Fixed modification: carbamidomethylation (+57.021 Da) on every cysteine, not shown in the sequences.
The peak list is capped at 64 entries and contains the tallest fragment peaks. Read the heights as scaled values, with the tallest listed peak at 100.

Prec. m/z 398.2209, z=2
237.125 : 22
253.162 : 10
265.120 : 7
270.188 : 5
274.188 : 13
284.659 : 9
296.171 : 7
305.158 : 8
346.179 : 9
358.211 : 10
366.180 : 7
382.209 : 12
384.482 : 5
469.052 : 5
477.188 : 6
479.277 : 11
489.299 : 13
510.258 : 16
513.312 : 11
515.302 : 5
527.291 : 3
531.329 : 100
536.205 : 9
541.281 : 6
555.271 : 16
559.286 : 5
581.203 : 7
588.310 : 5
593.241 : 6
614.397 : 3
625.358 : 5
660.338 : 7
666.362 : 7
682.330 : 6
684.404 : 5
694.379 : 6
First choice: TYGVTVR
Certainty: 90%
Other possibilities: none
Theoretical neutral mass: 794.4287 Da
Matched intensity: 44%
Bond coverage: 3 of 6
Protein: TonB-dependent receptor (CCNA_01042, A0A0H3C705)
Species: Caulobacter vibrioides
Order not shown by the fragments: G3-T5, V6-R7
Peak assignments:
- y2 +VR, 274.19
- y5 +GVT, 531.33
- y6 +Y, 694.38
- b2 +TY, 265.12
- y3-NH3, 358.21
- y5-H2O, 513.31
- a2, 237.13

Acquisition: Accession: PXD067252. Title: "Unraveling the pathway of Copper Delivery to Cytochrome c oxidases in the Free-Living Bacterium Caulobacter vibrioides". The biological material was derived from Caulobacter vibrioides NA1000. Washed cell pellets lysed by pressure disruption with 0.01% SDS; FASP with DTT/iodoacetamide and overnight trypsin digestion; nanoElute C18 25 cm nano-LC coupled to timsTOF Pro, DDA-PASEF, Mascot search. Sample conditions: strain: NA1000; material: whole cells. Protease: trypsin. The spectra were recorded on timsTOF Pro.